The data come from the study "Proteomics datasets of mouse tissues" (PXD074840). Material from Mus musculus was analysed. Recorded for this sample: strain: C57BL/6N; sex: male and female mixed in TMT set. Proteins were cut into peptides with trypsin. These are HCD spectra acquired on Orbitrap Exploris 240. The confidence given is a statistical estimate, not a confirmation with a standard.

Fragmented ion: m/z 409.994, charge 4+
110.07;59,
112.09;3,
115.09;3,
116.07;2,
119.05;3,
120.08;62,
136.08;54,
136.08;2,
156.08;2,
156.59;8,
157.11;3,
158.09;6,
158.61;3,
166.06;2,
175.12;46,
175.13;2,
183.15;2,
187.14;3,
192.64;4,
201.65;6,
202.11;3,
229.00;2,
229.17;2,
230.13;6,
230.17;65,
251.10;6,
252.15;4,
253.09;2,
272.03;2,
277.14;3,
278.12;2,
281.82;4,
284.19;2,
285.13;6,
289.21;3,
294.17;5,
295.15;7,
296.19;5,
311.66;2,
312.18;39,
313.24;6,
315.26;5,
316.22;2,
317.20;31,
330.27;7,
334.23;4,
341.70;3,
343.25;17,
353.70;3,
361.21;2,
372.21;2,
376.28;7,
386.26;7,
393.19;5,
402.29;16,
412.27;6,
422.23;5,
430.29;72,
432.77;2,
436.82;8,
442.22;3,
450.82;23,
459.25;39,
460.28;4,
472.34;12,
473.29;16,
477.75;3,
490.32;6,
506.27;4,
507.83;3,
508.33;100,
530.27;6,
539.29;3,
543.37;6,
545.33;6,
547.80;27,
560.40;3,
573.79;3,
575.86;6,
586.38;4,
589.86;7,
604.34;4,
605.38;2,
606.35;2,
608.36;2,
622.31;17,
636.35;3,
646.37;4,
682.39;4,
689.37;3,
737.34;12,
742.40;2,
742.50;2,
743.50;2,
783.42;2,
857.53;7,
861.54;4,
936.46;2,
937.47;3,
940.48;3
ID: (+229.16)-SIIK(+229.16)DYFHR - very strong
Chemical formula: C71[13C]8H123N17[15N]2O18; Explained intensity: 75%; Cleavages seen: 8 of 8; Taxon: Mus musculus; Measured neutral mass: 1635.947 Da
Peak annotations:
508.33 → b5++
430.29 → b2
230.17 → whole tag
120.08 → imm(F)
110.07 → imm(H)
136.08 → imm(Y)
175.12 → y1
312.18 → y2
459.25 → y3
317.20 → b1
547.80 → y6++
450.82 → b4++
622.31 → y4
473.29 → internal K(+229.16)D
402.29 → a2
737.34 → y5
156.59 → y2++
589.86 → b6++
295.15 → y2-NH3
412.27 → b2-H2O
543.37 → b3
230.13 → y3++
158.09 → y1-NH3
285.13 → internal FH
294.17 → y2-H2O
604.34 → y7++
586.38 → internal IK(+229.16)D
112.09 → imm(R-NH3)
636.35 → internal K(+229.16)DY
442.22 → y3-NH3
289.21 → a1
157.11 → y1-H2O
311.66 → y4++
783.42 → internal K(+229.16)DYF